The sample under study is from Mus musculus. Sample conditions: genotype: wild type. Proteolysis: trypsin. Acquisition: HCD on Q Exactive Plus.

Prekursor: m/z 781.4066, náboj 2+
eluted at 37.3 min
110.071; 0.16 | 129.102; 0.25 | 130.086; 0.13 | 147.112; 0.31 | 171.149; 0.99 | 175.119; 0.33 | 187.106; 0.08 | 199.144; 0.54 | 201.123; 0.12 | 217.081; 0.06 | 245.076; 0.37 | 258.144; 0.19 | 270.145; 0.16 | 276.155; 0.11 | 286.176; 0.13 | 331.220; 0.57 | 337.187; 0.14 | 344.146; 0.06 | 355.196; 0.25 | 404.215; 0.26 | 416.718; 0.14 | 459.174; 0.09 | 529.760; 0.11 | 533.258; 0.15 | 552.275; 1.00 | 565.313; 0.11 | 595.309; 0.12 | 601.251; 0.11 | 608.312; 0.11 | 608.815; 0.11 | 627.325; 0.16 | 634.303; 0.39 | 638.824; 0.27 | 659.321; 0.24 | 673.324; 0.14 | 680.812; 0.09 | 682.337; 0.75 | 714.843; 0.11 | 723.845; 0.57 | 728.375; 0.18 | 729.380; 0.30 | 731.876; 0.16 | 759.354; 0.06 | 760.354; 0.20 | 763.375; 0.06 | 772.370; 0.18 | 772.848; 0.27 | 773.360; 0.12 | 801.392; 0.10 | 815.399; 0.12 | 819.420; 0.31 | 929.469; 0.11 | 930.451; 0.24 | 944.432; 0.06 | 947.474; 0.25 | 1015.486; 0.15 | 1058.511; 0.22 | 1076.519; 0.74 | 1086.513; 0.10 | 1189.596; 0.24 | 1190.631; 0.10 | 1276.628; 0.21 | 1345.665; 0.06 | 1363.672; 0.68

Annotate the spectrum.
129.102: y1-H2O
130.086: y1-NH3
147.112: y1
171.149: a2
187.106: int VS
199.144: b2
201.123: int SI
258.144: y2-H2O
276.155: y2
286.176: b3
355.196: b4-H2O
404.215: y4
529.760: y9-H2O^2
533.258: y5
595.309: y10^2
608.312: b11^2
608.815: b11^2 iso1
634.303: y6
638.824: y11^2
673.324: y12-H2O^2
682.337: y12^2
731.876: y13^2
819.420: y7
929.469: y8-H2O
930.451: y8-NH3
947.474: y8
1058.511: y9-H2O
1076.519: y9
1189.596: y10
1276.628: y11
1345.665: y12-H2O
1363.672: y12

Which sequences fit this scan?
VVSSIEQK[+57.0215]TEGAEK (prob. 0.90)

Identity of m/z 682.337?
The ion observed at m/z 682.337 is y12^2. It represents the last 12 residues (SSIEQKTEGAEK), charge 2+.